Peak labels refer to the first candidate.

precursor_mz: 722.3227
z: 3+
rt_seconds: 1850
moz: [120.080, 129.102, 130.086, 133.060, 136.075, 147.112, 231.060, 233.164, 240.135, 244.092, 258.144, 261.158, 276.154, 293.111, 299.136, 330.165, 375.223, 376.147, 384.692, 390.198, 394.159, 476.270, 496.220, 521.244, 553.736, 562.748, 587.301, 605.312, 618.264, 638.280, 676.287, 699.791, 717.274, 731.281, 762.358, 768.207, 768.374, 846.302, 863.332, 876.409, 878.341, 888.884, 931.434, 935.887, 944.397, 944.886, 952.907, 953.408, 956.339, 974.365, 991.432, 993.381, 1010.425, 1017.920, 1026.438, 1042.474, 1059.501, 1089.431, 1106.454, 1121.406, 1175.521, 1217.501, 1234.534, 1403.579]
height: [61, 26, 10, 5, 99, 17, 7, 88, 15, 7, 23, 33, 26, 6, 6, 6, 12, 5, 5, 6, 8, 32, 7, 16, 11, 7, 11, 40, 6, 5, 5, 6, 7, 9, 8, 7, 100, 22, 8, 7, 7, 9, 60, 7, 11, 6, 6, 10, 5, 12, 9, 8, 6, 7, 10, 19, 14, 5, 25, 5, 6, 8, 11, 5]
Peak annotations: 768.374 y6 | 136.075 imm. Y | 233.164 a2 | 120.080 imm. F | 931.434 y7 | 605.312 y5 | 261.158 b2 | 476.270 y4 | 276.154 y2 | 129.102 y1-H2O | 1106.454 b9 | 258.144 y2-H2O | 1042.474 y8-NH3 | 147.112 y1 | 521.244 y8-H2O^2 | 1059.501 y8 | 375.223 y3 | 587.301 y5-H2O | 1234.534 b10 | 944.397 y15-NH3^2 | 553.736 b9^2 | 130.086 y1-NH3 | 1026.438 y16^2 | 953.408 y15^2 isotope | 991.432 b8 | 762.358 b6 | 394.159 internal-YET | 1217.501 b10-NH3 | 1017.920 y16-NH3^2 | 231.060 internal-DD | 496.220 b8^2 | 244.092 internal-EN | 876.409 b7 | 952.907 y15^2 | 330.165 internal-ETV | 293.111 internal-YE | 390.198 b3 | 376.147 internal-YET-H2O | 384.692 y6^2 | 1089.431 b9-NH3 | 1403.579 y11
Possible identities:
1) LFEKDENDDQYYETVEK (prob. 99%)
Modified residues: none | Mass error: -1.0 ppm | Share of listed intensity explained: 83% | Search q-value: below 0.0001 | Protein's organism: Caenorhabditis elegans

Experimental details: Sample species: Caenorhabditis elegans. Sample conditions: material: embryos; treatment: heat stress (26 °C); extract: GFP-Trap immunoprecipitation. Proteolytic enzyme: trypsin. Note that the data were acquired on Orbitrap Exploris 480 with HCD fragmentation.